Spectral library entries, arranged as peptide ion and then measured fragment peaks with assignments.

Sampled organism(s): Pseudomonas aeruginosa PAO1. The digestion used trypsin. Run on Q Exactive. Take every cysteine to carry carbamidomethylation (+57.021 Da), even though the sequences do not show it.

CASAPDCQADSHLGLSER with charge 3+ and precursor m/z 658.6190
-----
175.12 ... 31 [y_1]
204.08 ... 90 [a_2]
232.07 ... 28 [b_2]
301.10 ... 67 [b_3-H2O]
319.11 ... 33 [b_3]
338.18 ... 62 [int. SHL]
391.19 ... 22 [y_3]
481.70 ... 25
561.30 ... 67 [y_5]
606.84 ... 26
792.85 ... 100 [y_14++]
793.37 ... 26
811.45 ... 22 [y_7]
898.47 ... 26 [y_8]
927.38 ... 53
1013.49 ... 56 [y_9]
1084.54 ... 26 [y_10]
-----
Reliability: very high, 99%

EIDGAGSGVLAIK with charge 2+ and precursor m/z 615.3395
-----
155.08 ... 5
159.09 ... 25
173.06 ... 7 [int. DG]
178.46 ... 4
192.81 ... 5
197.13 ... 74
215.14 ... 100 [a_2]
218.15 ... 36
225.12 ... 33 [b_2-H2O]
244.09 ... 5 [int. DGA]
260.20 ... 7 [y_2]
331.23 ... 11 [y_3]
340.15 ... 27 [b_3-H2O]
341.22 ... 8 [int. GVLA]
343.14 ... 7
397.17 ... 26 [b_4-H2O]
407.21 ... 8
444.32 ... 24 [y_4]
445.71 ... 11
485.27 ... 8 [y_11-H2O++]
585.30 ... 8
592.33 ... 7
684.36 ... 7
704.97 ... 7
708.39 ... 26
744.46 ... 55 [y_8]
755.40 ... 9
813.41 ... 20
872.52 ... 24 [y_10]
884.44 ... 20
985.49 ... 23
987.55 ... 38 [y_11]
1013.48 ... 35
-----
Reliability: very high, 99%

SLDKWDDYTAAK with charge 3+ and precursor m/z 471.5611
-----
155.12 ... 2
157.13 ... 2
159.08 ... 11
159.09 ... 9 [Imm-W]
173.09 ... 4 [int. TA]
173.11 ... 4
173.13 ... 100 [a_2]
173.14 ... 4
175.12 ... 10
184.11 ... 2
187.07 ... 8
200.14 ... 4 [y_2-H2O]
201.12 ... 16 [b_2]
209.09 ... 12
211.14 ... 2
218.15 ... 16 [y_2]
226.12 ... 25
235.14 ... 14
244.13 ... 14 [int. DK]
247.11 ... 3
249.12 ... 2
251.10 ... 2
283.14 ... 3
289.19 ... 16 [y_3]
302.10 ... 3
308.17 ... 4
332.17 ... 2
390.23 ... 20 [y_4]
430.21 ... 10 [int. DKW]
456.32 ... 4
543.33 ... 8
545.23 ... 4 [int. DKWD]
553.30 ... 12 [y_5]
563.33 ... 5
597.77 ... 3 [y_10-H2O++]
606.77 ... 3 [y_10++]
668.32 ... 5 [y_6]
678.35 ... 17
755.47 ... 4
777.42 ... 4
783.35 ... 19 [y_7]
969.43 ... 19 [y_8]
-----
Reliability: very high, 99%